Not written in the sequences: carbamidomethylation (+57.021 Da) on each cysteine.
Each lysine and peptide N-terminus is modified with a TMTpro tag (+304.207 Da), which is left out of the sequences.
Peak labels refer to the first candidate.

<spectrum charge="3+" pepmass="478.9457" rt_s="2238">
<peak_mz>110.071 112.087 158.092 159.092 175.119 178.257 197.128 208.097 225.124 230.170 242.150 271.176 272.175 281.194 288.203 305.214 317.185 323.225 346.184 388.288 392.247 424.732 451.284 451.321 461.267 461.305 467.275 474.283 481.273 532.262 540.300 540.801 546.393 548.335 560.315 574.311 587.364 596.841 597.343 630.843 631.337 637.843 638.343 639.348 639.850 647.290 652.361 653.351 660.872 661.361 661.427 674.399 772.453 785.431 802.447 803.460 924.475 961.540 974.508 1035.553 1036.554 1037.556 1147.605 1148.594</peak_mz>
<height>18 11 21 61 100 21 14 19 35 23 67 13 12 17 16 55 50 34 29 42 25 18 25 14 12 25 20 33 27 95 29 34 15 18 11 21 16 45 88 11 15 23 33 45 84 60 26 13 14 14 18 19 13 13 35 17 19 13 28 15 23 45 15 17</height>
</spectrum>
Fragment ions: 112.087 imm R-NH3, 158.092 y1-NH3, 159.092 imm W, 175.119 y1, 271.176 y2-NH3, 288.203 y2, 305.214 intact tag, 317.185 b3^2, 424.732 b5^2, 474.283 y3, 481.273 b6^2, 574.311 b7^2, 587.364 y4, 674.399 y5, 785.431 y6-NH3, 802.447 y6, 961.540 b6, 974.508 y8, 1147.605 b7
Peptide matches: {"RGDQSLWIR": "99%"}
PTMs: only the fixed ones | Chemical formula: C57[13C]7H104N18[15N]2O17 | Explained intensity: 30% | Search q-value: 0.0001 | Precursor neutral mass: 1433.815 Da

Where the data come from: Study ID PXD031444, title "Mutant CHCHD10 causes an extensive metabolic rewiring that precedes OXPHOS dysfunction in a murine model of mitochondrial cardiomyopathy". The origin of the sample is Mus musculus. Sample details: material: heart. Protease used: trypsin. The spectra come from Orbitrap Fusion Lumos, and fragmentation was by HCD.